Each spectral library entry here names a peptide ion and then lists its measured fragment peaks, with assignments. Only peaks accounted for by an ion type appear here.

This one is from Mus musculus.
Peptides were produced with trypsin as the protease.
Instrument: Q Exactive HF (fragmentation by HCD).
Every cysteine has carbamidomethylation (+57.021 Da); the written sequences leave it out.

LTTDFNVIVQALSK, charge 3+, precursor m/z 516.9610
120.08 [100] "imm F"
129.10 [74] "y1-H2O"
645.39 [71] "y6"
299.17 [62] "internal VQA"
228.13 [51] "internal VQ"
234.15 [44] "y2"
418.27 [43] "y4"
147.11 [35] "y1"
758.48 [33] "y7"
546.33 [28] "y5"
412.26 [27] "internal IVQA"
262.12 [27] "internal FN"
130.09 [27] "y1-NH3"
185.13 [24] "internal AL"
185.17 [21] "internal VI-CO"
157.13 [20] "internal AL-CO"
187.14 [20] "a2"
347.23 [18] "y3"
341.22 [17] "internal IVQ"
215.14 [17] "b2"
313.19 [16] "internal QAL"
200.10 [15] "internal QA"
528.32 [14] "y5-H2O"
263.10 [13] "internal DF"
529.30 [13] "y5-NH3"
692.33 [12] "b6"
213.16 [12] "internal VI"
197.13 [10] "b2-H2O"
235.11 [10] "internal DF-CO"
364.15 [10] "internal TDF"
431.21 [10] "b4"
791.39 [9] "b7"
172.11 [9] "internal QA-CO"
216.13 [9] "y2-H2O"
272.16 [8] "internal ALS"
217.08 [8] "internal TD"
674.32 [7] "b6-H2O"
377.15 [7] "internal DFN"
Chance of being right: 99%

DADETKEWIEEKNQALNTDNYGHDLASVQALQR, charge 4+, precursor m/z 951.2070
801.46 [100] "y7"
872.50 [93] "y8"
1100.61 [85] "y10"
985.58 [79] "y9"
1294.68 [50] "y12"
159.08 [42] "a2"
302.10 [39] "b3"
175.12 [39] "y1"
789.33 [37] "b7"
615.36 [36] "y5"
110.07 [36] "imm H"
245.08 [31] "internal DE"
187.07 [29] "b2"
532.19 [27] "b5"
1237.66 [23] "y11"
1088.49 [21] "b9"
975.41 [20] "b8"
714.43 [20] "y6"
431.14 [20] "b4"
310.12 [19] "internal GHD"
487.30 [19] "y4"
230.15 [18] "internal TK"
243.11 [17] "internal NQ"
314.15 [16] "internal NQA"
303.18 [16] "y2"
514.18 [16] "b5-H2O"
1346.58 [15] "b11"
346.12 [15] "internal DET"
243.13 [14] "internal IE"
286.15 [13] "y2-NH3"
328.11 [12] "internal DET-H2O"
416.26 [11] "y3"
316.13 [11] "internal EW"
136.08 [11] "imm Y"
771.32 [9] "b7-H2O"
159.09 [9] "imm W"
557.31 [9] "internal KEWI"
Chance of being right: 99%